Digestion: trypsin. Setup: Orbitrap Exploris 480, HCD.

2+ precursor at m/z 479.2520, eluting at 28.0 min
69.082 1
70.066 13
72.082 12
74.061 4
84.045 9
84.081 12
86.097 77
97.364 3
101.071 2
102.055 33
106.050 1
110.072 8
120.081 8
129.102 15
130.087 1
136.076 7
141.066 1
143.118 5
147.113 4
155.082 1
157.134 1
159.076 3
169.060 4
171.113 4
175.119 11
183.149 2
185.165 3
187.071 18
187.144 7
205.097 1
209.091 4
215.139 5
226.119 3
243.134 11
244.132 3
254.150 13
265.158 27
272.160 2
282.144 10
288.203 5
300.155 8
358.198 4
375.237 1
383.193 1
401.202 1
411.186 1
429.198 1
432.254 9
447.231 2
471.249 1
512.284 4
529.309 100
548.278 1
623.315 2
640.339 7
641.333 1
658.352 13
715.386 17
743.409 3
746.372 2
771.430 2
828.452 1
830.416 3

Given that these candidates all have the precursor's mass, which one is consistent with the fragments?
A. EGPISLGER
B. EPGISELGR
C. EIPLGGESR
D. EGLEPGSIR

Selected: D, EGLEPGSIR.

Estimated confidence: 0.99
Peak assignments: {"immonium P": 70.066, "immonium E-H2O": 84.045, "immonium L/I": 86.097, "a1": 102.055, "int GL-CO": 143.118, "int PG": 155.082, "a2": 159.076, "b2-H2O": 169.060, "int GL": 171.113, "y1": 175.119, "b2": 187.071, "int LE-CO": 215.139, "int LE": 243.134, "y5 2+": 265.158, "a3": 272.160, "b3-H2O": 282.144, "y2": 288.203, "b3": 300.155, "y3": 375.237, "a4": 401.202, "b4-H2O": 411.186, "b4": 429.198, "y4": 432.254, "y5-NH3": 512.284, "y5": 529.309, "y6-H2O": 640.339, "y6": 658.352, "y7": 771.430, "y8": 828.452}